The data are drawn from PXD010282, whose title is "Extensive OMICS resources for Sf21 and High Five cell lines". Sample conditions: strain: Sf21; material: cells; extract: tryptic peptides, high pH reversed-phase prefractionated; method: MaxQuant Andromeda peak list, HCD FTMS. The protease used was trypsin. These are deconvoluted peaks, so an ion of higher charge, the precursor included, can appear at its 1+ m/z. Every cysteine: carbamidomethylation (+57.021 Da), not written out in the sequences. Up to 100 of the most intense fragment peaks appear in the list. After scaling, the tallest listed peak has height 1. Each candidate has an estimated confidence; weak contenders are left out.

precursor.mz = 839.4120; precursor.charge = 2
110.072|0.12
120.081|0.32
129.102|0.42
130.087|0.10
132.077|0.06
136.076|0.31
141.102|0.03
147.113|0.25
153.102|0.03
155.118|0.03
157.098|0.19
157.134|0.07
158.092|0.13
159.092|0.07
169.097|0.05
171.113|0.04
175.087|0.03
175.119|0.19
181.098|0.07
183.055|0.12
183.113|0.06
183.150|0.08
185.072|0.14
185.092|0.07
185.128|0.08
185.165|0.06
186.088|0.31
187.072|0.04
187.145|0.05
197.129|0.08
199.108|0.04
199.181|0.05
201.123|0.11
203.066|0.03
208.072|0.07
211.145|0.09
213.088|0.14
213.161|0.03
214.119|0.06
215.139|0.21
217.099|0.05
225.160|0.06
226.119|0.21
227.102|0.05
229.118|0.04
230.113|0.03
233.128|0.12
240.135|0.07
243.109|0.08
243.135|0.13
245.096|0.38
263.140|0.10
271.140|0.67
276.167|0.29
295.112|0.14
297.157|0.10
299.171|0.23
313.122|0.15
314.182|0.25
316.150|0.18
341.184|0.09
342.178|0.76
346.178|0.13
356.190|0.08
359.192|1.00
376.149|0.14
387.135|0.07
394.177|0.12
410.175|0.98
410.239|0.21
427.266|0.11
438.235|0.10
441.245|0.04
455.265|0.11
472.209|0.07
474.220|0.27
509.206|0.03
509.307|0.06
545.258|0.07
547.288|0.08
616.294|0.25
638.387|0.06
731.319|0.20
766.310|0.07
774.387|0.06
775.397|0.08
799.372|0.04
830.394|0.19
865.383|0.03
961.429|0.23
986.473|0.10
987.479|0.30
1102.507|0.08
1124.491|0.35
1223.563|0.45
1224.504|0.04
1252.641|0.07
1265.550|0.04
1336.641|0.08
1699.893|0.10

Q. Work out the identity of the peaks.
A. 147.113 -> y(1); 359.192 -> y(3); 474.220 -> y(4); 545.258 -> y(5); 616.294 -> y(6); 731.319 -> y(7); 830.394 -> y(8); 961.429 -> y(9); 1124.491 -> y(10); 1223.563 -> y(11); 1336.641 -> y(12); 157.098 -> b(2); 271.140 -> b(3); 342.178 -> b(4); 455.265 -> b(5); 130.087 -> y(1)-NH3; 341.184 -> y(3)-H2O; 472.209 -> y(9)-H2O^2; 438.235 -> b(5)-NH3; 129.102 -> a(2); 314.182 -> a(4); 427.266 -> a(5); 157.134 -> int. AI-CO; 158.092 -> int. NA-CO; 185.092 -> int. DP-CO; 185.128 -> int. AI; 185.165 -> int. IV-CO; 186.088 -> int. NA; 187.072 -> int. DA; 213.088 -> int. DP; 213.161 -> int. IV; 214.119 -> int. VN; 263.140 -> int. VY; 295.112 -> int. YM; 299.171 -> int. NAI; 394.177 -> int. VYM; 509.206 -> int. YMVD; 136.076 -> Imm-Y

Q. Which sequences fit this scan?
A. GVNAIVYMVDAADPDK
Confidence in the match: very high
Other candidates: none close

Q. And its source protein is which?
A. Transcription factor cwo-like isoform X1 (LOC118282412, A0A9R0E1Z8, Spodoptera frugiperda), residues 40 to 55 (shared; other genes: 2).

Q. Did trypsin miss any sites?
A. The peptide contains none.

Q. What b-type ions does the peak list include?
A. b2, b3, b4 and b5.

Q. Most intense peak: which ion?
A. The signal at m/z 359.192 is annotated y(3): the last 3 residues (PDK), charge 1+.